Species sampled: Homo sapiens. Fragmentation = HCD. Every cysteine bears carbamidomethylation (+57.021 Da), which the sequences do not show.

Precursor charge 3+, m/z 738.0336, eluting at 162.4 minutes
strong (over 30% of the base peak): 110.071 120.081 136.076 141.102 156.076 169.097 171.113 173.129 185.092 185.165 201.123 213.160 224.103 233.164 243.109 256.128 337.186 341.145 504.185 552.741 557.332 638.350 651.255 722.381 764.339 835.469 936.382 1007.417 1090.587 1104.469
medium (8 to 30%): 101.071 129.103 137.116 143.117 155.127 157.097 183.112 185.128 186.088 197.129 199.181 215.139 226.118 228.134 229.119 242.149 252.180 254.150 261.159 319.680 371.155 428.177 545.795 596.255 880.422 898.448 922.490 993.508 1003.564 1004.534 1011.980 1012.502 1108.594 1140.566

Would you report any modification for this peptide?
The answer is no.

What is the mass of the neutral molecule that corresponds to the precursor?
Evaluating 3 × (m/z − 1.00728) gives 2211.079 Da.

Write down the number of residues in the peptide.
The peptide has 21 residues.

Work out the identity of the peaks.
156.076 is y1 +H, 243.109 is y2 +S, 504.185 is y4 +CT, 651.255 is y5 +F, 764.339 is y6 +L, 936.382 is y8 +GD, 1007.417 is y9 +A, 1104.469 is y10 +P, 552.741 is y10(2+), 596.255 is y11(2+) +S, 171.113 is b2 +LG, 242.149 is b3 +A, 722.381 is b7, 835.469 is b8 +I, 922.490 is b9 +S, 1108.594 is b11 +VS, 1003.564 is b10-H2O, 1090.587 is b11-H2O, 545.795 is b11-H2O(2+), 143.117 is a2, 141.102 is int. PA-CO, 157.097 is int. SP-CO, 169.097 is int. PA, 173.129 is int. IS-CO, 183.112 is int. IS-H2O, 185.092 is int. SP, 197.129 is int. TI-H2O, 201.123 is int. IS, 215.139 is int. TI, 226.118 is int. PAG, 229.119 is int. DL, 233.164 is int. LF-CO, 256.128 is int. SPA, 261.159 is int. LF, 341.145 is int. PAGD, 110.071 is imm. H, 120.081 is imm. F

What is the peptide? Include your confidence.
LGATIEHISVSPAGDLFCTSH
Confidence: near certain, 99%
Lower-ranked matches: -

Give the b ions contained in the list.
b2, b3, b7, b8, b9 and b11.